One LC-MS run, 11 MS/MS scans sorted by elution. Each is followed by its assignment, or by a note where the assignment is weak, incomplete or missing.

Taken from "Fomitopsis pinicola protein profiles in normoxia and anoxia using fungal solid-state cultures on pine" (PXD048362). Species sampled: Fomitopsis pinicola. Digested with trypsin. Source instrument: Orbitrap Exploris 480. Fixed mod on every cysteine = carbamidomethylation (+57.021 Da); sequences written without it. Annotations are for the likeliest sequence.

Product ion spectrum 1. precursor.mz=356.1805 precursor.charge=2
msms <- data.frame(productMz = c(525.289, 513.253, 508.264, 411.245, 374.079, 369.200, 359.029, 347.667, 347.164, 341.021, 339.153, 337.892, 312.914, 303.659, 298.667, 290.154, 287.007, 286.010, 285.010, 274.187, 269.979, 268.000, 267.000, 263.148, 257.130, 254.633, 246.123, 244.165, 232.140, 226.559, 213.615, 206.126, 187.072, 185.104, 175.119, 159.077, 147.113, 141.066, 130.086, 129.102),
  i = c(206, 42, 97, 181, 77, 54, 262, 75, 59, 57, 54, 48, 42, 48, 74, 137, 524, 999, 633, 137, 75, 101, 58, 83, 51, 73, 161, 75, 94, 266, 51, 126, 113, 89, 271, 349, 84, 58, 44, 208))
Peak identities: 175.12 is y1 +R | 232.14 is y2 +G | 369.20 is y3 +H | 159.08 is b2 +SA | 303.66 is y6-H2O 2+ | 141.07 is b2-H2O | 347.67 is parent-NH3 2+
Ranked matches: {"SASPHGR": 0.35, "none of these": 0.65}

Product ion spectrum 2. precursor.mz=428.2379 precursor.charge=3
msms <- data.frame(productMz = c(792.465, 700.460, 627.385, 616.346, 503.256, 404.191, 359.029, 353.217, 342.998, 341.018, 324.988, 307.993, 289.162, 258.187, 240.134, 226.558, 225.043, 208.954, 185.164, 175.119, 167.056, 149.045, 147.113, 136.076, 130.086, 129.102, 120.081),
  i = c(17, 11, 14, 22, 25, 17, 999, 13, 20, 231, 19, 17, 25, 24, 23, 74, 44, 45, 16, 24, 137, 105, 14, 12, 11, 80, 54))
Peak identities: -
Ranked matches: unassigned

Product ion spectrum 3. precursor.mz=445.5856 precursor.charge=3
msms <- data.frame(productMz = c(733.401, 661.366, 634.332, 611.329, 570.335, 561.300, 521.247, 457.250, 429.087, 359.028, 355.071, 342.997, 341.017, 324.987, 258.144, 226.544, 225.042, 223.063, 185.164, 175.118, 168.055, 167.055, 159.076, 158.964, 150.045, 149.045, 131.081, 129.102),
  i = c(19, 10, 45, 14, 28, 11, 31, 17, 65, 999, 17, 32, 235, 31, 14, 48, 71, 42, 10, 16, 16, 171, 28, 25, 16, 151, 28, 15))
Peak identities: 175.12 is y1 +R | 561.30 is y4 +EKE | 611.33 is y9 2+ | 661.37 is b5
Ranked matches: {"IYREVIEKER": 0.80, "none of these": 0.20}
Likely also present: SAVLQM(+15.99)AR, 2+, precursor 446.24. Ions: 159.08 is b2 | 258.14 is b3 | 521.25 is y4 | 634.33 is y5 | 733.40 is y6

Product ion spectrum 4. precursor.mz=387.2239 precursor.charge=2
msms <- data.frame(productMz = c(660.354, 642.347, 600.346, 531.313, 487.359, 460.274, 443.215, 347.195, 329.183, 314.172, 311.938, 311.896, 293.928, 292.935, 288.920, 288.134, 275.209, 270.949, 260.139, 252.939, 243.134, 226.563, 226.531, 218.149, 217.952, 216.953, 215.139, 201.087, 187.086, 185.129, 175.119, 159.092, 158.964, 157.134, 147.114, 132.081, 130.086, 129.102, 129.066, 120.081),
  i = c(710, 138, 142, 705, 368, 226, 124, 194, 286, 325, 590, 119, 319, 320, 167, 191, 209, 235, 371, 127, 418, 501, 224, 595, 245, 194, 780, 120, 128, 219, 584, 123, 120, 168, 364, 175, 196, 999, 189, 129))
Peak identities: 147.11 is y1 +K | 218.15 is y2 +A | 347.20 is y3 +E | 460.27 is y4 +L | 531.31 is y5 +A | 660.35 is y6 +E | 243.13 is b2 +IE | 314.17 is b3 +A | 129.10 is y1-H2O | 130.09 is y1-NH3 | 329.18 is y3-H2O | 642.35 is y6-H2O | 215.14 is a2 | 157.13 is int. AL-CO | 185.13 is int. AL | 201.09 is int. EA | 443.22 is int. EALE
Ranked matches: {"IEALEAK": 0.95}
Precursor error: +0.2 ppm; Intensity explained: 53%

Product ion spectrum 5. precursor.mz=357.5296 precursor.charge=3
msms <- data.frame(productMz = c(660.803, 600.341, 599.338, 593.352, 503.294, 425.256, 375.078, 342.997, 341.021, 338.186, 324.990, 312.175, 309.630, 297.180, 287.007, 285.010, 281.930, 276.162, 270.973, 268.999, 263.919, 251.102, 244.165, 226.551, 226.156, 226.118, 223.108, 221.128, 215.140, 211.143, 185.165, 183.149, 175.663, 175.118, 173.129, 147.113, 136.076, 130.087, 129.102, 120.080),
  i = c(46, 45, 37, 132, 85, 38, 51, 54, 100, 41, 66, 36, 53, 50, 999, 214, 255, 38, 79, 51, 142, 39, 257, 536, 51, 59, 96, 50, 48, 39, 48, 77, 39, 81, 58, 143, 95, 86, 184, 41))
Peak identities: 175.12 is y1 +R | 312.18 is y2 +H | 425.26 is y3 +I | 593.35 is y5 +PA | 297.18 is y5 2+ | 173.13 is a2 | 136.08 is Y immonium
Ranked matches: {"LSYNPAIHR": 0.60, "none of these": 0.40}

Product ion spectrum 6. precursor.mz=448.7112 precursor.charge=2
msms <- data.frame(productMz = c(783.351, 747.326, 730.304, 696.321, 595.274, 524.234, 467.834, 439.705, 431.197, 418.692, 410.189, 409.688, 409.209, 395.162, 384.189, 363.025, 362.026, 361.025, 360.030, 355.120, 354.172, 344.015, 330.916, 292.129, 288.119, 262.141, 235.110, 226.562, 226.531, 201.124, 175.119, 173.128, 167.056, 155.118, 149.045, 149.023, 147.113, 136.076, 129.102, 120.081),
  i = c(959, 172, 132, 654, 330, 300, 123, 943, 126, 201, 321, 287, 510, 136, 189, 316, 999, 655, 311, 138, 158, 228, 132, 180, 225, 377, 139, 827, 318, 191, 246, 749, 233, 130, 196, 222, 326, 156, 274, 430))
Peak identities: -
Ranked matches: unassigned
A peptide near this m/z would explain some peaks: LSTADFDK, 2+, precursor 448.72. Ions: 147.11 is y1 | 201.12 is b2 | 262.14 is y2 | 409.21 is y3 | 524.23 is y4 | 595.27 is y5 | 696.32 is y6 | 783.35 is y7

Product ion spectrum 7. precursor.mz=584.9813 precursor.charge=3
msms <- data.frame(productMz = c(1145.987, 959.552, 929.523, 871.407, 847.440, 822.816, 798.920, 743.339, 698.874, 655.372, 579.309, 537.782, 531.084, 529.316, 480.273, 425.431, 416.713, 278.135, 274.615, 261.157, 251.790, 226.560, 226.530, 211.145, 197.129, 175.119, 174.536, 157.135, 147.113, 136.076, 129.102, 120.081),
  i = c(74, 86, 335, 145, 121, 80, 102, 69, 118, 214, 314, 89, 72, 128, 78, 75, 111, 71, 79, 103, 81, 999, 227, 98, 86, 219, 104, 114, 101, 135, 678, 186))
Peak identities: 175.12 is y1 +R | 698.87 is y12 2+ | 798.92 is y14 2+ +AE | 743.34 is b6 | 871.41 is b8 +AG | 655.37 is y5-NH3 | 579.31 is parent-NH3 3+ | 120.08 is F immonium
Ranked matches: {"RAEWEAAGPLPRPFR": 0.90}
Precursor error: +0.1 ppm; Intensity explained: 25%

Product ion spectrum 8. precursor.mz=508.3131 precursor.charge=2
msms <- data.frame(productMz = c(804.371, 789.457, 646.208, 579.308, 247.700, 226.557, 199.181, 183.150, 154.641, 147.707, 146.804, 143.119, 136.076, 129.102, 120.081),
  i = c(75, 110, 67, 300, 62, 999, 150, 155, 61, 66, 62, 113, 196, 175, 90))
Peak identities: 579.31 is y5 | 789.46 is y7 +PL | 129.10 is y1-H2O | 199.18 is a2 | 136.08 is Y immonium
Ranked matches: {"LLPLPYATK": 0.75, "none of these": 0.25}

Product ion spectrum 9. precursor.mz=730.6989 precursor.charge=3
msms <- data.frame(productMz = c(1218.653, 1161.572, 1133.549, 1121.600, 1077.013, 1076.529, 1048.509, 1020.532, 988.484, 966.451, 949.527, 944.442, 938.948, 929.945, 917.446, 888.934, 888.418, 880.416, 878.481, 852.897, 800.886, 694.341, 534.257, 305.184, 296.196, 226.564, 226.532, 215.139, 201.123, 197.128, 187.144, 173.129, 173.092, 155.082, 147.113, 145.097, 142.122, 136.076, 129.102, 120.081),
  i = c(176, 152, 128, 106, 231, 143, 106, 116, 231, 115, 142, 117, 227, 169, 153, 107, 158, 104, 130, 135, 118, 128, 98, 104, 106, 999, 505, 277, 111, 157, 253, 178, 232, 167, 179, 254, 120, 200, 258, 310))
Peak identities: -
Ranked matches: no confident match

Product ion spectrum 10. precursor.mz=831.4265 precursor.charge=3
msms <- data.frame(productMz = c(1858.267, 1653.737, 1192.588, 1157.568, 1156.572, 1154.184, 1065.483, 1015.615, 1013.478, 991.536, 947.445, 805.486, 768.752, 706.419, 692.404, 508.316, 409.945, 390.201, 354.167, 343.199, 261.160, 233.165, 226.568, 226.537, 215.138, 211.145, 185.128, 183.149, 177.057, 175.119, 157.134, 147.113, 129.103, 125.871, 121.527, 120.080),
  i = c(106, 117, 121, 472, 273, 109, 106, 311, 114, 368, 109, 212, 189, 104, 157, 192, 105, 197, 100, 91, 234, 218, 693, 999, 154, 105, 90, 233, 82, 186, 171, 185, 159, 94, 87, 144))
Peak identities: -
Ranked matches: no peptide assigned

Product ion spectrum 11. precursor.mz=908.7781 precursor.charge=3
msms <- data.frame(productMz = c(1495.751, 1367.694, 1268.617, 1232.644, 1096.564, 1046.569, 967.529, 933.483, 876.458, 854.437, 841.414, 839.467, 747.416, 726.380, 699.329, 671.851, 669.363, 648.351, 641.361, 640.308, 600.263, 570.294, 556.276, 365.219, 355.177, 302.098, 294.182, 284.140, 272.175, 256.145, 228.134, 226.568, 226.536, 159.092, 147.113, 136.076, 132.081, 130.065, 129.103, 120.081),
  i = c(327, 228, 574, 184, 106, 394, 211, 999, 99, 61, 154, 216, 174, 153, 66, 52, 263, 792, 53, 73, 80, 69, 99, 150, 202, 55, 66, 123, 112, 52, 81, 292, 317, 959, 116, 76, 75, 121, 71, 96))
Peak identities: -
Ranked matches: unidentified